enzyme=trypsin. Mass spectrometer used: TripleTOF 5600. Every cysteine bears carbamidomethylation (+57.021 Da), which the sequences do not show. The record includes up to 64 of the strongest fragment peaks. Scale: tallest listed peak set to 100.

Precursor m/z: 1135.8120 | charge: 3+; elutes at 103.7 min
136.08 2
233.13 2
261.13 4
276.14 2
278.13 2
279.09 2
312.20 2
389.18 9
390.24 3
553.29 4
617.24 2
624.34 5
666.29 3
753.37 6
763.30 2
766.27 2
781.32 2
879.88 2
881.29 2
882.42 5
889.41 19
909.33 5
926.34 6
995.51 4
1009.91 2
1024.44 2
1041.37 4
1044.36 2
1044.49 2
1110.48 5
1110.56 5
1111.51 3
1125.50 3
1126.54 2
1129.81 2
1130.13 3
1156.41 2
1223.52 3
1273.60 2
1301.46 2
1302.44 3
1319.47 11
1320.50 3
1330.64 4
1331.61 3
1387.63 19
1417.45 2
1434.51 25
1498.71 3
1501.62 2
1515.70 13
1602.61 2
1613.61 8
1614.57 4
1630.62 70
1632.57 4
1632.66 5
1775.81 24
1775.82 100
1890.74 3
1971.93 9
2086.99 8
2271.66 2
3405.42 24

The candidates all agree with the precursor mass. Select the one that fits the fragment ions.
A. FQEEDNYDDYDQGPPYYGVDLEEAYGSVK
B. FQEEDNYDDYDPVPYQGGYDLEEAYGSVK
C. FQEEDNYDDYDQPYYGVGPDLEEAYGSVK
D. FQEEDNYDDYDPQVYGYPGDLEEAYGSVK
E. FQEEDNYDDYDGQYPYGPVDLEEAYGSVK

B fits best. Tally of matched b and y ions: 15 for A, 22 for B, 15 for C, 15 for D and 15 for E.

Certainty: 99%
What each peak is:
233.13 → internal PY-CO
261.13 → internal PY
390.24 → y4
553.29 → y5
624.34 → y6
666.29 → internal PYQGGY
753.37 → y7
763.30 → b6
879.88 → y16-NH3++
882.42 → y8
909.33 → b7-NH3
926.34 → b7
995.51 → y9
1041.37 → b8
1125.50 → y20++
1129.81 → precursor-H2O+++
1130.13 → precursor-NH3+++
1156.41 → b9
1273.60 → y11
1301.46 → b10-H2O
1302.44 → b10-NH3
1319.47 → b10
1330.64 → y12
1387.63 → y13
1417.45 → b11-NH3
1434.51 → b11
1515.70 → y14
1613.61 → b13-NH3
1630.62 → b13
1775.81 → y16
1890.74 → b15
1971.93 → y18
2086.99 → y19
3405.42 → precursor